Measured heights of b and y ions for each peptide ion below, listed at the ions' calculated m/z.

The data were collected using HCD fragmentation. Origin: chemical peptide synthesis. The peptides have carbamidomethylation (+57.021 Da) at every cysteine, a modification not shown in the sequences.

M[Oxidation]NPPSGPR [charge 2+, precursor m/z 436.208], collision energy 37
175.1190	50	y1
262.0856	13	b2
272.1717	14	y2
305.6690	44	y6^2
416.2252	16	y4
513.2780	100	y5
610.3307	98	y6

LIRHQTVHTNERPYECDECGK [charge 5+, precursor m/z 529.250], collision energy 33
147.1128	47	y1
204.1343	61	y2
260.6714	27	b4^2
324.7007	11	b5^2
329.1945	19	b8^3
364.1649	100	y3
375.2245	24	b6^2
383.2765	11	b3
384.6362	10	y6^2
424.7587	19	b7^2
493.2075	62	y4
493.2881	49	b8^2
520.3354	27	b4
582.6447	40	b14^3
598.9105	25	y14^3
608.2344	66	y5
625.6589	88	b15^3
665.6159	16	y16^3
679.0024	22	b16^3
717.3447	54	b17^3
721.7874	34	y11^2
768.2651	36	y6
778.8088	38	y12^2
829.3327	45	y13^2
848.5101	32	b7
897.8621	24	y14^2

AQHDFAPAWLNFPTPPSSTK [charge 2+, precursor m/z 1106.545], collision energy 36
147.1128	5	y1
200.1030	2	b2
248.1605	2	y2
335.1925	5	y3
337.1619	12	b3
422.2245	2	y4
452.1888	26	b4
519.2773	16	y5
599.2573	19	b5
616.3301	100	y6
670.2944	21	b6
717.3777	4	y7
814.4305	20	y8
838.3842	5	b8
961.4989	10	y9
1024.4635	4	b9
1075.5419	5	y10
1188.6259	5	y11
1251.5906	2	b11
1374.7052	2	y12
1542.7952	8	y14

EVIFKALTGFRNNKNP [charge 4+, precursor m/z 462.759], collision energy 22
116.0706	16	y1
229.1183	6	b2
230.1135	4	y2
349.8492	17	y9^3
387.5439	3	y10^3
445.2356	4	y7^2
453.9212	25	y12^3
473.7463	31	y8^2
497.6087	9	b13^3
502.9440	100	y13^3
524.2701	72	y9^2
540.6387	91	y14^3
573.6616	6	y15^3
580.8122	12	y10^2
616.3307	17	y11^2
680.3782	7	y12^2

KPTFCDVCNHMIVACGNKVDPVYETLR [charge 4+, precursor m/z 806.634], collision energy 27
175.1190	41	y1
226.1550	17	b2
288.2030	7	y2
389.2507	17	y3
439.2425	11	y7^2
610.3377	8	y10^2
630.2684	16	b10^2
681.3566	10	y5
695.7887	25	b11^2
744.6776	13	b19^3
749.3287	16	b6
752.3307	14	b12^2
775.8852	10	y13^2
783.0198	24	b20^3
801.8649	14	b13^2
811.4037	13	y14^2
860.9380	15	y15^2
877.4778	100	y7
917.3988	20	b15^2
917.4221	20	y23^3
917.4800	13	y16^2
966.4449	14	y24^3
983.0002	18	y17^2
992.5048	54	y8
1002.9310	18	b17^2
1032.4784	22	y26^3
1051.5297	9	y18^2
1091.5731	23	y9
1122.4707	8	b9

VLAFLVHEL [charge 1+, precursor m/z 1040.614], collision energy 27
398.2034	100	y3
431.2653	11	b4
497.2718	30	y4
544.3494	31	b5
610.3559	15	y5
643.4178	30	b6
757.4243	13	y6
780.4767	63	b7
828.4614	13	y7
909.5193	74	b8

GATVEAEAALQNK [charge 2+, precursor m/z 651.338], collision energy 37
129.0659	17	b2
147.1128	16	y1
230.1135	100	b3
261.1557	77	y2
329.1819	9	b4
389.2143	55	y3
458.2245	1	b5
502.2984	70	y4
573.3355	45	y5
587.3091	4	y11^2
644.3726	55	y6
729.3414	1	b8
773.4152	38	y7
800.3785	2	b9
844.4523	73	y8
973.4949	70	y9
1072.5634	14	y10

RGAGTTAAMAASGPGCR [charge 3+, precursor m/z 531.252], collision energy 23
175.1190	2	y1
245.1156	10	y4^2
273.6263	4	y5^2
308.1641	6	b7^2
317.1423	6	y6^2
335.1496	1	y2
343.6826	29	b8^2
352.6609	7	y7^2
388.1794	5	y8^2
392.1711	2	y3
409.2029	50	b9^2
443.2361	1	b5
444.7214	100	b10^2
453.6996	7	y9^2
480.2400	43	b11^2
489.2182	47	y10^2
489.2238	47	y4
523.7560	15	b12^2
544.2838	4	b6
546.2453	69	y5
552.2667	2	b13^2
615.3209	13	b7
633.2773	74	y6
686.3580	65	b8
704.3145	52	y7
775.3516	28	y8
817.3985	38	b9
888.4356	19	b10
906.3920	7	y9
959.4727	6	b11
977.4291	2	y10
1046.5048	1	b12
1103.5262	2	b13

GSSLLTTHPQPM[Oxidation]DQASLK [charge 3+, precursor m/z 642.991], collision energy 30
145.0608	9	b2
147.1128	8	y1
232.0928	6	b3
260.1969	4	y2
345.1768	7	b4
347.2289	4	y3
418.2660	2	y4
458.2609	2	b5
546.3246	7	y5
560.2933	2	b11^2
565.7792	14	y10^2
633.8110	5	b12^2
634.3086	17	y11^2
661.3515	3	y6
684.8325	10	y12^2
735.3563	68	y13^2
791.8983	100	y14^2
848.4404	22	y15^2
891.9564	20	y16^2
905.4397	19	y8
1130.5510	29	y10

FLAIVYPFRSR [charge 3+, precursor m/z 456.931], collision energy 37
175.1190	16	y1
261.1598	32	b2
262.1510	11	y2
331.6903	46	y5^2
332.1969	18	b3
413.2219	46	y6^2
418.2521	3	y3
462.7561	44	y7^2
519.2982	32	y8^2
554.8167	100	y9^2
565.3205	4	y4
611.3588	18	y10^2
662.3733	60	y5
825.4366	28	y6
924.5050	16	y7

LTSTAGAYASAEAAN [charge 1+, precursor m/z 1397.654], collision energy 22
633.2839	19	y7
796.3472	54	y8
836.4149	39	b9
923.4469	24	b10
924.4058	21	y10
994.4840	34	b11
1123.5266	53	b12
1194.5637	76	b13
1265.6008	100	b14

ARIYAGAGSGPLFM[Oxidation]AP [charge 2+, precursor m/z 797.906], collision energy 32
116.0706	55	y1
187.1077	55	y2
228.1455	8	b2
334.1431	26	y3
380.7086	4	b8^2
452.7354	8	b10^2
481.2115	8	y4
501.2618	36	b11^2
504.2929	16	b4
557.8038	30	b12^2
575.3300	26	b5
631.3380	29	b13^2
632.3515	10	b6
703.3886	31	b7
704.8557	12	b14^2
760.4100	20	b8
847.4421	24	b9
904.4636	74	b10
1001.5163	7	b11
1114.6003	100	b12
1261.6688	47	b13
1408.7042	16	b14
1479.7413	6	b15

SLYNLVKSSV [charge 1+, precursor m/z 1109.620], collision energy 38
201.1234	100	b2
205.1183	7	y2
364.1867	70	b3
420.2453	58	y4
478.2296	78	b4
591.3137	65	b5

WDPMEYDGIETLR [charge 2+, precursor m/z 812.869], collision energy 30
175.1190	11	y1
288.2030	2	y2
302.1135	18	b2
389.2507	13	y3
399.1663	2	b3
518.2933	17	y4
613.7897	1	y10^2
631.3774	6	y5
659.2494	4	b5
662.3161	100	y11^2
688.3988	73	y6
719.8296	2	y12^2
803.4258	52	y7
966.4891	88	y8
1095.5317	94	y9
1226.5721	45	y10
1323.6249	58	y11
1438.6519	5	y12